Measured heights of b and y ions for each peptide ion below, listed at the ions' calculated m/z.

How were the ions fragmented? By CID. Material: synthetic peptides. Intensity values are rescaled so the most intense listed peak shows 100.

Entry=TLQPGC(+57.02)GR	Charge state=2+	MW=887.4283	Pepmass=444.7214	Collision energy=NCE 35
(175.119,8) (y1);
(215.139,16) (b2);
(225.100,1) (y4²⁺);
(232.140,3) (y2);
(337.656,54) (y6²⁺);
(343.198,44) (b3);
(392.171,3) (y3);
(440.250,1) (b4);
(449.193,1) (y4);
(497.272,6) (b5);
(546.245,100) (y5);
(657.302,2) (b6);
(674.304,27) (y6);
(714.324,3) (b7);
(787.388,1) (y7)
END

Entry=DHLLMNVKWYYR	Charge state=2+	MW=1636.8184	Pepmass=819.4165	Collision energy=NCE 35
(253.093,8) (b2);
(338.182,3) (y2);
(366.177,23) (b3);
(412.210,1) (b7²⁺);
(457.748,1) (y6²⁺);
(476.258,1) (b8²⁺);
(479.261,14) (b4);
(501.246,11) (y3);
(580.289,3) (y8²⁺);
(610.302,6) (b5);
(636.832,6) (y9²⁺);
(687.325,34) (y4);
(693.374,18) (y10²⁺);
(724.345,8) (b6);
(761.903,100) (y11²⁺);
(815.420,5) (y5);
(823.413,8) (b7);
(914.488,8) (y6);
(951.508,7) (b8);
(1028.531,24) (y7);
(1137.587,5) (b9);
(1159.572,35) (y8);
(1272.656,37) (y9);
(1300.651,3) (b10);
(1385.740,14) (y10);
(1463.714,3) (b11)
END

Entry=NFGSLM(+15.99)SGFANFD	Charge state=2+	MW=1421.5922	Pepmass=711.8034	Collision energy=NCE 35
(262.119,12) (b2);
(281.113,36) (y2);
(319.140,5) (b3);
(395.156,23) (y3);
(406.172,7) (b4);
(466.193,28) (y4);
(519.256,11) (b5);
(613.262,36) (y5);
(666.292,100) (b6);
(670.283,33) (y6);
(753.324,12) (b7);
(757.315,28) (y7);
(810.345,16) (b8);
(904.351,18) (y8);
(957.413,36) (b9);
(1017.435,22) (y9);
(1028.451,44) (b10);
(1104.467,5) (y10);
(1142.494,48) (b11);
(1161.488,6) (y11);
(1289.562,6) (b12);
(1308.557,3) (y12)
END

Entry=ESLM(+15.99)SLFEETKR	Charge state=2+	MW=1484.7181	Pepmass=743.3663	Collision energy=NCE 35
(217.082,1) (b2);
(303.214,5) (y2);
(330.166,10) (b3);
(404.262,22) (y3);
(405.211,3) (y6²⁺);
(477.201,7) (b4);
(505.269,6) (y8²⁺);
(533.304,30) (y4);
(564.233,1) (b5);
(578.787,33) (y9²⁺);
(635.329,43) (y10²⁺);
(656.310,3) (b11²⁺);
(662.347,46) (y5);
(677.317,10) (b6);
(678.845,50) (y11²⁺);
(809.415,100) (y6);
(824.386,4) (b7);
(922.499,35) (y7);
(953.428,5) (b8);
(1009.531,81) (y8);
(1082.471,6) (b9);
(1156.567,14) (y9);
(1183.519,3) (b10);
(1269.651,1) (y10);
(1311.614,8) (b11);
(1356.683,1) (y11)
END

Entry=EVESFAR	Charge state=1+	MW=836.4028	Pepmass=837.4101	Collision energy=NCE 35
(246.156,2) (y2);
(358.161,2) (b3);
(393.224,2) (y3);
(445.193,6) (b4);
(480.257,100) (y4);
(592.261,7) (b5);
(609.299,8) (y5);
(663.298,3) (b6);
(708.367,69) (y6)
END

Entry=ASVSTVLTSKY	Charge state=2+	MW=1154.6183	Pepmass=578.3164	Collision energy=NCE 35
(182.081,33) (y1);
(258.145,7) (b3);
(306.174,1) (y5²⁺);
(310.176,32) (y2);
(345.177,28) (b4);
(397.208,59) (y3);
(406.232,4) (y7²⁺);
(446.225,16) (b5);
(449.748,6) (y8²⁺);
(487.779,70) (b10²⁺);
(498.256,77) (y4);
(499.282,81) (y9²⁺);
(542.798,33) (y10²⁺);
(545.293,28) (b6);
(611.340,83) (y5);
(658.377,23) (b7);
(710.408,73) (y6);
(759.425,15) (b8);
(811.456,79) (y7);
(846.457,32) (b9);
(898.488,77) (y8);
(974.552,100) (b10);
(997.556,18) (y9);
(1084.589,2) (y10)
END

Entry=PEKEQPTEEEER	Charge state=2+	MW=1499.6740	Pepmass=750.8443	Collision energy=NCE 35
(227.103,3) (b2);
(304.162,5) (y2);
(355.179,11) (b6²⁺);
(355.198,11) (b3);
(433.204,4) (y3);
(445.199,1) (y7²⁺);
(470.225,1) (b8²⁺);
(484.240,17) (b4);
(534.746,1) (b9²⁺);
(562.247,9) (y4);
(573.749,1) (y9²⁺);
(612.299,29) (b5);
(637.797,46) (y10²⁺);
(691.289,4) (y5);
(702.318,14) (y11²⁺);
(709.352,3) (b6);
(792.337,6) (y6);
(810.399,1) (b7);
(889.390,100) (y7);
(939.442,4) (b8);
(1017.448,22) (y8);
(1068.484,3) (b9);
(1146.491,26) (y9);
(1197.527,5) (b10);
(1274.586,5) (y10);
(1326.570,5) (b11);
(1403.629,1) (y11)
END

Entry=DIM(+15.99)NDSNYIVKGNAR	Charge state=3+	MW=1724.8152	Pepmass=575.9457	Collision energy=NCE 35
(175.119,1) (y1);
(209.114,1) (y4²⁺);
(229.118,7) (b2);
(246.156,1) (y2);
(273.161,2) (y5²⁺);
(322.696,2) (y6²⁺);
(360.199,1) (y3);
(376.154,8) (b3);
(379.238,4) (y7²⁺);
(417.220,3) (y4);
(460.769,3) (y8²⁺);
(490.197,2) (b4);
(517.791,5) (y9²⁺);
(545.315,6) (y5);
(561.307,26) (y10²⁺);
(605.224,3) (b5);
(618.820,18) (y11²⁺);
(644.384,1) (y6);
(655.308,1) (b11²⁺);
(675.842,71) (y12²⁺);
(692.256,1) (b6);
(740.840,6) (b13²⁺);
(749.359,100) (y13²⁺);
(757.468,1) (y7);
(776.359,1) (b14²⁺);
(805.901,1) (y14²⁺);
(806.299,1) (b7);
(920.531,1) (y8);
(969.362,1) (b8);
(1034.574,1) (y9);
(1082.446,1) (b9);
(1121.606,1) (y10);
(1181.514,1) (b10)
END

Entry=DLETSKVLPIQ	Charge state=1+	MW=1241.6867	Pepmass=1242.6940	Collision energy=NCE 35
(357.213,1) (y3);
(358.161,1) (b3);
(459.209,4) (b4);
(470.297,3) (y4);
(546.241,5) (b5);
(569.366,1) (y5);
(674.336,8) (b6);
(697.461,2) (y6);
(773.404,43) (b7);
(784.493,3) (y7);
(885.540,5) (y8);
(886.488,100) (b8);
(983.541,6) (b9);
(1014.583,2) (y9);
(1096.625,40) (b10);
(1127.667,14) (y10)
END

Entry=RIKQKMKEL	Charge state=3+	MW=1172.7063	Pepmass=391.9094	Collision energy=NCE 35
(132.102,13) (y1);
(195.123,1) (y3²⁺);
(199.647,2) (b3²⁺);
(261.145,10) (y2);
(263.677,8) (b4²⁺);
(270.192,10) (b2);
(324.691,4) (y5²⁺);
(327.724,27) (b5²⁺);
(398.287,25) (b3);
(452.768,1) (y7²⁺);
(457.292,73) (b7²⁺);
(509.310,4) (y8²⁺);
(520.280,26) (y4);
(521.813,100) (b8²⁺);
(526.346,8) (b4);
(648.375,12) (y5);
(654.441,4) (b5);
(776.433,1) (y6);
(785.481,9) (b6);
(904.528,1) (y7)
END

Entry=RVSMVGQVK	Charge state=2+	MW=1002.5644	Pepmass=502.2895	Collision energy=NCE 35
(147.113,8) (y1);
(216.134,1) (y4²⁺);
(246.181,22) (y2);
(256.177,2) (b2);
(287.163,2) (b5²⁺);
(315.673,8) (b6²⁺);
(331.189,1) (y6²⁺);
(343.209,2) (b3);
(374.240,1) (y3);
(379.703,5) (b7²⁺);
(429.237,5) (b8²⁺);
(431.261,19) (y4);
(474.249,23) (b4);
(530.330,5) (y5);
(573.318,51) (b5);
(630.339,20) (b6);
(661.370,2) (y6);
(748.402,6) (y7);
(758.398,100) (b7);
(847.471,7) (y8);
(857.466,73) (b8)
END